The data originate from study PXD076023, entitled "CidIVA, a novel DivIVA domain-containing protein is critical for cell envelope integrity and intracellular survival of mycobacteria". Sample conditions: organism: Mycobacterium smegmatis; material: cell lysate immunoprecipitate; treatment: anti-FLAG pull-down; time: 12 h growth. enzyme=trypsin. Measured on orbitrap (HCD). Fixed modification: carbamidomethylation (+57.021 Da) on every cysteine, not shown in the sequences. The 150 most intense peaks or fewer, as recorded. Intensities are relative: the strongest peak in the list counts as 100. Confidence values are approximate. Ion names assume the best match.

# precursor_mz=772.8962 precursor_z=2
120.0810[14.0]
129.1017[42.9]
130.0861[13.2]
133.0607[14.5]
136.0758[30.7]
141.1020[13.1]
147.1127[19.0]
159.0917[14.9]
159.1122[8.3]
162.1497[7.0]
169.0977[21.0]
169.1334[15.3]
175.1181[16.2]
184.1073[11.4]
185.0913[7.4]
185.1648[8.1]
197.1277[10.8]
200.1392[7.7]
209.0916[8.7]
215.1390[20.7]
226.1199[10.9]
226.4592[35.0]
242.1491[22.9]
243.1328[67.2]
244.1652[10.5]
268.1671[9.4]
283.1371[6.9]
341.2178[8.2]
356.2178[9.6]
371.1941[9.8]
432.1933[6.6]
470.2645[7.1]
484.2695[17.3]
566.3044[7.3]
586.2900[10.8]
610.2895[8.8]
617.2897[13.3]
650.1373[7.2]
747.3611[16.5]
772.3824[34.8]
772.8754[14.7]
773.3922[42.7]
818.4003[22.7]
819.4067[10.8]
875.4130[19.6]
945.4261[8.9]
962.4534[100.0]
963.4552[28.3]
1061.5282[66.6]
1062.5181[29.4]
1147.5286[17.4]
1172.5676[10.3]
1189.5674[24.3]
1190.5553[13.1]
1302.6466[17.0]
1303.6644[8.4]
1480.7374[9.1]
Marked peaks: 175.12 y(1) +R, 747.36 y(6), 875.41 y(7) +Q, 962.45 y(8) +S, 1061.53 y(9) +V, 1189.57 y(10) +Q, 1302.65 y(11) +I, 243.13 b(2) +LE, 356.22 b(3) +I, 484.27 b(4) +Q, 945.43 y(8)-NH3, 1172.57 y(10)-NH3, 586.29 y(10)-H2O^2+, 215.14 a(2), 242.15 int(IQ), 341.22 int(IQV), 963.46 y(8) isotope
Plausible peptides:
  LEIQVSQNDLTER (prob. 0.99)
Modifications: none
Molecular formula: C64H109N19O25
Precursor error: -4.1 ppm
Intensity explained: 43%
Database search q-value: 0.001
Residues whose order the peaks leave open: L1-E2, N8-E12